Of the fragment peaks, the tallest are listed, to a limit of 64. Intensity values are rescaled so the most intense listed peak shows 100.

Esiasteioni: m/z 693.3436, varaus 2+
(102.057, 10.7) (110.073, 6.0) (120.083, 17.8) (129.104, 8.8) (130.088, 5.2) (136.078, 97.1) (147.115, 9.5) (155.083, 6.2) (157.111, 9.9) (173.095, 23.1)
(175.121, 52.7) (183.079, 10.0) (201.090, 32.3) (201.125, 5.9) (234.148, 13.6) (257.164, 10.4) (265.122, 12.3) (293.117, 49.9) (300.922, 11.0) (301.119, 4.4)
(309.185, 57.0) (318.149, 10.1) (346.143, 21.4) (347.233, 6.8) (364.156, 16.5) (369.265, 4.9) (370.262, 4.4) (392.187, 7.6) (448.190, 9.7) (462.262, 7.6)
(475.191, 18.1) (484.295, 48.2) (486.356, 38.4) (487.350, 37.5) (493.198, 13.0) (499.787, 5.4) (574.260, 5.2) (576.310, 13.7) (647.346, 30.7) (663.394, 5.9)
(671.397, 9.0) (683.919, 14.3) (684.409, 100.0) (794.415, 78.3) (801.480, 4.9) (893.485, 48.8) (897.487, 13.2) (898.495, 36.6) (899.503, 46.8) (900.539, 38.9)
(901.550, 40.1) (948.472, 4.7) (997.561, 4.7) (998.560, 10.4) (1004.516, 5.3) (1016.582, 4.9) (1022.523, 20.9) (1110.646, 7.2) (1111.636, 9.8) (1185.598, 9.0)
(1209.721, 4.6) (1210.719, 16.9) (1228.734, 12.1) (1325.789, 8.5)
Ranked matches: {"EAYEVFANDISK": 0.99}
Molecular formula: C62H92N14O22
Bond coverage: 10 of 11
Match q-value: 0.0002
Observed mass: 1384.673 Da
Stretches of unproven order: E1-A2
Fragment annotation: y1 = 147.115 | y2 = 234.148 | y3 = 347.233 | y4 = 462.262 | y5 = 576.310 | y6 = 647.346 | y7 = 794.415 | y8 = 893.485 | y9 = 1022.523 | y10 = 1185.598 | b2 = 201.090 | b3 = 364.156 | b4 = 493.198 | y1-H2O = 129.104 | y1-NH3 = 130.088 | y9-H2O = 1004.516 | b2-H2O = 183.079 | b3-H2O = 346.143 | b4-H2O = 475.191 | b5-H2O = 574.260 | a1 = 102.057 | a2 = 173.095 | internal-AND = 301.119 | internal-YEV = 392.187 | internal-FAND = 448.190 | F immonium = 120.083 | Y immonium = 136.078

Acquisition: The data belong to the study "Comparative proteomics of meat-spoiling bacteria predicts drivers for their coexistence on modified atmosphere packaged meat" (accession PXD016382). The protease used was trypsin. Acquired on Q Exactive HF-X with HCD.